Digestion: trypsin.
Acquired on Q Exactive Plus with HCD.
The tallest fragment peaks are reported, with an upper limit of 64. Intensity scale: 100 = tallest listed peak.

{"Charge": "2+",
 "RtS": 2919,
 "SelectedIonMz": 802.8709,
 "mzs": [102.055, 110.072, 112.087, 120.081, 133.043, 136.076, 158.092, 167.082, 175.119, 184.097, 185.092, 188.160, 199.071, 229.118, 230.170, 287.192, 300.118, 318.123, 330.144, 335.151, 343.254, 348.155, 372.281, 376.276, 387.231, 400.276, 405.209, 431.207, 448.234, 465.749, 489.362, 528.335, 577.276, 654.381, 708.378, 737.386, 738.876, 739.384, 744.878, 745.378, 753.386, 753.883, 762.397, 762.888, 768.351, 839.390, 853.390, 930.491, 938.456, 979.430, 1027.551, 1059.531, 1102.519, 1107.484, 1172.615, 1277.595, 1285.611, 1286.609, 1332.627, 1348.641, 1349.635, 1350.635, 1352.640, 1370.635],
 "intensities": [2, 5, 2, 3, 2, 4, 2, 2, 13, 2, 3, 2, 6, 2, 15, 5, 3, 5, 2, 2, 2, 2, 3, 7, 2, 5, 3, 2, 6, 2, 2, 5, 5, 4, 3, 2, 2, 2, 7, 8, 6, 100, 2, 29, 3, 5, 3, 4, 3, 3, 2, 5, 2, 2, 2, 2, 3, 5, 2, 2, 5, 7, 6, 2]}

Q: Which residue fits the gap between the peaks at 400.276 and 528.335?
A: The spacing of 128.059 matches glutamine (Q), whose residue mass is 128.059.

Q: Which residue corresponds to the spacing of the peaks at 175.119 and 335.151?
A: A residue mass of 160.031, that of cysteine (C) with carbamidomethylation, matches the observed gap of 160.032.

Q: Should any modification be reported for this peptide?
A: Yes. The peptide carries the following: a TMT 6/10/11-plex tag on the N-terminus, phosphorylation on S5 and carbamidomethylation on C10.

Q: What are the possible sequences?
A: [+229.1629]-GLQGS[+79.9663]FEELC[+57.0215]R (firm, 99%)

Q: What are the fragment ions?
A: 102.06 [E immonium], 112.09 [R-NH3 immonium], 120.08 [F immonium], 133.04 [C(cam) immonium], 158.09 [y1-NH3], 175.12 [y1], 230.17 [cleaved tag], 287.19 [b1], 318.12 [y2-NH3], 335.15 [y2], 372.28 [a2], 400.28 [b2], 431.21 [y3-NH3], 448.23 [y3], 528.34 [b3], 577.28 [y4], 654.38 [b5-H3PO4], 753.88 [prec-H3PO4 2+], 853.39 [y6], 930.49 [b7-H3PO4], 979.43 [y8-H3PO4], 1059.53 [b8-H3PO4], 1107.48 [y9-H3PO4], 1172.62 [b9-H3PO4]

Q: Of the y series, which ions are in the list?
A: y1, y2, y3, y4 and y6.

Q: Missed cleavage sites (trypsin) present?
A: No.